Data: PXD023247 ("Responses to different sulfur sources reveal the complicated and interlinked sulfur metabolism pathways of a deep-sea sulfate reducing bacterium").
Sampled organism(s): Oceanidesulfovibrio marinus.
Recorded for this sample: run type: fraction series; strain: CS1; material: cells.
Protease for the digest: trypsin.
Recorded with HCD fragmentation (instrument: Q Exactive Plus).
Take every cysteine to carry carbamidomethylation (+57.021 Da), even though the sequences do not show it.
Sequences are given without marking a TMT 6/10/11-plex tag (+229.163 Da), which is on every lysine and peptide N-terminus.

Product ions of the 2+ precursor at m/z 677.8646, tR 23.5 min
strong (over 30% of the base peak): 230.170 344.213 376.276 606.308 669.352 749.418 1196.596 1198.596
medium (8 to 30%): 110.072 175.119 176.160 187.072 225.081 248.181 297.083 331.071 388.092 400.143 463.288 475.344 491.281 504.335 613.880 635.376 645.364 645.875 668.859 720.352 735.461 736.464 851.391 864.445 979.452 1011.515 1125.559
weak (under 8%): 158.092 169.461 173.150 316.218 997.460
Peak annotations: y1 +K (376.28), y2 +Q (504.34), y3 +M (635.38), y4 +N (749.42), y5 +D (864.45), y6 +F (1011.52), b1 +N (344.21), b2 +F (491.28), b3 +D (606.31), b4 +N (720.35), b5 +M (851.39), b6 +Q (979.45), a1 (316.22), a2 (463.29), prec-H2O++ (668.86), prec-NH3++ (669.35), intact tag (230.17)
Leading candidate: NFDNMQK
Confidence: very strong
Modified residues: only the fixed ones | Calculated mass: 1353.7117 Da | Intensity explained: 60% | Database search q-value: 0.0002 | Measured neutral mass: 1353.715 Da